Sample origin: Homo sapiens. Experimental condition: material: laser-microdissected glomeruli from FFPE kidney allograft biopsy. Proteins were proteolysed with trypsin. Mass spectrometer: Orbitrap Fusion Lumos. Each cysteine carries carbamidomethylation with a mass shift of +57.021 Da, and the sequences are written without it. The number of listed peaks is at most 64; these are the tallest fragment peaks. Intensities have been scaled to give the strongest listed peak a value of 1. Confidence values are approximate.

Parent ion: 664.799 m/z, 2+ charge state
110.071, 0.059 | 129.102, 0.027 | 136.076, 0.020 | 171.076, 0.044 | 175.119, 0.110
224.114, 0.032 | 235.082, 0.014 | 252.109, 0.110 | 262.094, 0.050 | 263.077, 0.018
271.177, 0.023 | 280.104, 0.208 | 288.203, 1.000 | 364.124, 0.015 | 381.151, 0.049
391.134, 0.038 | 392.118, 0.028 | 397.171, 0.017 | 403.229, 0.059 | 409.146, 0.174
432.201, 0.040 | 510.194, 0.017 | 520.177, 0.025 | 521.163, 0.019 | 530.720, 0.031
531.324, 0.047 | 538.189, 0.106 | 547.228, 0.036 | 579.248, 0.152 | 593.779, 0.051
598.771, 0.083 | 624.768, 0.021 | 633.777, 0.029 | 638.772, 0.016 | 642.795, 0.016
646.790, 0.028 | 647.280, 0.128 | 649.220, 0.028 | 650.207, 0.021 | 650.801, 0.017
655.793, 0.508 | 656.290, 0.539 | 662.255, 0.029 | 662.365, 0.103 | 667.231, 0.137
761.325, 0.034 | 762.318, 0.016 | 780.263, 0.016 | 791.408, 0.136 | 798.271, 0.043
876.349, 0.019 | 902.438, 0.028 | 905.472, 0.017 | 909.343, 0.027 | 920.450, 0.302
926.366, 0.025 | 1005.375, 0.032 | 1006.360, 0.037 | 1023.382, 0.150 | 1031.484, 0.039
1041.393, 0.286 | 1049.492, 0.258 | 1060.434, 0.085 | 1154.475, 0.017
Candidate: (+27.99)-NHEEEMKDLR (high, 90%)
Mods: formylation on the N-terminus
Chemical formula: C53H85N17O21S
Explained intensity: 82%
Bond coverage: 9 of 9
Taxon: Homo sapiens
Precursor neutral mass: 1327.583 Da
Fragment annotation: 288.203 y2, 656.290 p-NH3++, 655.793 p-H2O++, 920.450 y7, 1041.393 b8, 1049.492 y8, 280.104 b2, 409.146 b3, 1023.382 b8-H2O, 667.231 b5, 791.408 y6, 252.109 a2, 175.119 y1, 538.189 b4, 662.365 y5, 110.071 immonium H, 403.229 y3, 593.779 y9++, 262.094 b2-H2O, 381.151 a3, 531.324 y4, 798.271 b6, 1031.484 y8-H2O, 391.134 b3-H2O, 392.118 b3-NH3, 902.438 y7-H2O, 649.220 b5-H2O, 909.343 b7-NH3, 926.366 b7, 520.177 b4-H2O, 271.177 y2-NH3, 650.207 b5-NH3, 521.163 b4-NH3, 263.077 b2-NH3, 510.194 a4, 1154.475 b9, 780.263 b6-H2O